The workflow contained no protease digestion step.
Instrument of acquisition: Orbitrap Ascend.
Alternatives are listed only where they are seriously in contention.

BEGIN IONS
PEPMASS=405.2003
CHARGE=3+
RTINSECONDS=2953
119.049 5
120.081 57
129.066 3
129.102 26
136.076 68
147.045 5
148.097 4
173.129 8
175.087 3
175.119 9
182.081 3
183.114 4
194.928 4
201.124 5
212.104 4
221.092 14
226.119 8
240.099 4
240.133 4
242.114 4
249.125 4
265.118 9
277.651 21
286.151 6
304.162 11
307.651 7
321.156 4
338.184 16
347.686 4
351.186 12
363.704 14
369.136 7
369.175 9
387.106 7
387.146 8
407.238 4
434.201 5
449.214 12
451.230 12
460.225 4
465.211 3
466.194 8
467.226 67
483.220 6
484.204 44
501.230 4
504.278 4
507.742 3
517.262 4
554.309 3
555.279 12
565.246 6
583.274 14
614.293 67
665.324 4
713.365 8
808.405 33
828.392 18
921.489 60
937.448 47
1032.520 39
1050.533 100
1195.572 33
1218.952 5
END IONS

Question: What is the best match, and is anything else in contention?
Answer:
1. QEKDVFERY (high, 99%)

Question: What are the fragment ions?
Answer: 120.081 F immonium; 136.076 Y immonium; 182.081 y1; 240.099 b2-H2O; 242.114 b4-H2O^2; 286.151 internal-ER; 307.651 y4^2; 321.156 y2-NH3; 338.184 y2; 369.175 b3-NH3; 449.214 y3-H2O; 467.226 y3; 483.220 b4-H2O; 484.204 b4-NH3; 501.230 b4; 583.274 b5-NH3; 614.293 y4; 713.365 y5; 828.392 y6; 1032.520 b8

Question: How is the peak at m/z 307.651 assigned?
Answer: m/z 307.651: y4^2, the last 4 residues (FERY), charge 2+.

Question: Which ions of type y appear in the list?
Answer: y1, y2, y3, y4, y5 and y6.

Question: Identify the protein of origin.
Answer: Cullin-3 (CUL3, Q13618), residues 423 to 431.